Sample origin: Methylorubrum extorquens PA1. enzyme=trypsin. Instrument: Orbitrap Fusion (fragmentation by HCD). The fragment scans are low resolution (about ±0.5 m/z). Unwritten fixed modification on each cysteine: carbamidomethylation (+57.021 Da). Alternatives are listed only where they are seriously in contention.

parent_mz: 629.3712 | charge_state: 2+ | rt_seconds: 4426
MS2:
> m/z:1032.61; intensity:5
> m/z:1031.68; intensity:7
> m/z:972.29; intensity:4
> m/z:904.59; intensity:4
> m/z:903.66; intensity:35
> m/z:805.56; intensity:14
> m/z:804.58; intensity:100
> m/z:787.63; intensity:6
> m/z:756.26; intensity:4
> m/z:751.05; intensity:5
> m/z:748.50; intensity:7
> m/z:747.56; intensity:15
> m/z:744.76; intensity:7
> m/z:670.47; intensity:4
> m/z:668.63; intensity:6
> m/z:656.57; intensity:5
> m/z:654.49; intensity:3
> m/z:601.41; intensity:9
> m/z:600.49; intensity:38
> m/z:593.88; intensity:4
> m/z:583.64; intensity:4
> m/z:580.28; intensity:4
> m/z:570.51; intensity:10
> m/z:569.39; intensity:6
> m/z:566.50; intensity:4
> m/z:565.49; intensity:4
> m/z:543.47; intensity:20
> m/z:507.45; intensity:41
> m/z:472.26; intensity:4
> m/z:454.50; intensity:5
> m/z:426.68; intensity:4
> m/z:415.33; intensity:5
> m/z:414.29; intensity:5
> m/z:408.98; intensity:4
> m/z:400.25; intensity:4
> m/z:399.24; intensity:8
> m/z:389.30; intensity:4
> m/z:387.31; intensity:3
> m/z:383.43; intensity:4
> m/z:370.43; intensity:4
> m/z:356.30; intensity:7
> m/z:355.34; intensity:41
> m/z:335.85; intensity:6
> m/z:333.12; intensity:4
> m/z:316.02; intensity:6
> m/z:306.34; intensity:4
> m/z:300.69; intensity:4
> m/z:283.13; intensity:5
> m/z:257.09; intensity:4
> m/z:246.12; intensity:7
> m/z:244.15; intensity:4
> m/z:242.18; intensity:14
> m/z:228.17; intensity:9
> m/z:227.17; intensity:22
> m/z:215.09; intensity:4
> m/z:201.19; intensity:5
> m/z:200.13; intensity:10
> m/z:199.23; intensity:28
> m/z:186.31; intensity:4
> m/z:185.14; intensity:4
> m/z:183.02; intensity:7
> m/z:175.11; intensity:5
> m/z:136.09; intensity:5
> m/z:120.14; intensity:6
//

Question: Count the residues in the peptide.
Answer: 12 residues in total.

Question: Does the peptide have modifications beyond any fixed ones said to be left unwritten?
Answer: None.

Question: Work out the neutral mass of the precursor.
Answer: 1256.728 Da, obtained as 2 × (m/z − 1.00728).

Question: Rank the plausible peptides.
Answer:
  ILQVGFGPLSAR, probability 99%

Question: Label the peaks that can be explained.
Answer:
y_1	175.11
y_5	543.47
y_6	600.49
y_7	747.56
y_8	804.58
y_9	903.66
y_10	1031.68
b_2	227.17
b_3	355.34
b_4	454.50
y_8-NH3	787.63
y_10-H2O²⁺	507.45
a_2	199.23
Imm-F	120.14
b_3+i	356.30
y_6+i	601.41
y_7+i	748.50
y_8+i	805.56
y_9+i	904.59
y_10+i	1032.61

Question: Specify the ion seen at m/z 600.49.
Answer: The peak at m/z 600.49 belongs to y_6, i.e. the last 6 residues (GPLSAR), charge 1+.